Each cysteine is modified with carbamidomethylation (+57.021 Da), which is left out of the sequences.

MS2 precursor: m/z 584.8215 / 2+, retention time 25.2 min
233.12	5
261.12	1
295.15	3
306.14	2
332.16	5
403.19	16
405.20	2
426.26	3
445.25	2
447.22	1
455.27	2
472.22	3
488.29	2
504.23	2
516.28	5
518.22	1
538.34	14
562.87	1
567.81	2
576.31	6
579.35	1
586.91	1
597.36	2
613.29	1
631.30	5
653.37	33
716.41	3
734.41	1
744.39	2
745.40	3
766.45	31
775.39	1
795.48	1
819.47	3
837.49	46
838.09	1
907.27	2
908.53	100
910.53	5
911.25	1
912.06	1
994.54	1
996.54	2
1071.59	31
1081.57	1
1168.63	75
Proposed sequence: PYAAIDLIHR
Conf.: 99%
Mods: none
Chemical formula: C54H85N15O14
Calculated mass: 1167.6400 Da
Precursor mass error: -9.9 ppm
Intensity explained: 89%
Bonds covered: 8 of 9
Measured neutral mass: 1167.628 Da
Ion assignments: a(2) 233.12, b(2) 261.12, y(2)-NH3 295.15, internal YAA 306.14, b(3) 332.16, b(4) 403.19, b(5) 516.28, y(4) 538.34, p-NH3^2+ 576.31, b(6)-H2O 613.29, b(6) 631.30, y(5) 653.37, b(7) 744.39, y(6) 766.45, y(7)-H2O 819.47, y(7) 837.49, y(8) 908.53, b(9) 994.54, y(9) 1071.59, p 1168.63

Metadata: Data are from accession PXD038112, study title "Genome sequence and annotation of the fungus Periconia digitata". Organism(s): Periconia digitata. Conditions of this sample: strain: Y3 (CNCM I-4278); material: mycelium. The sample was digested using trypsin. The data come from timsTOF Pro.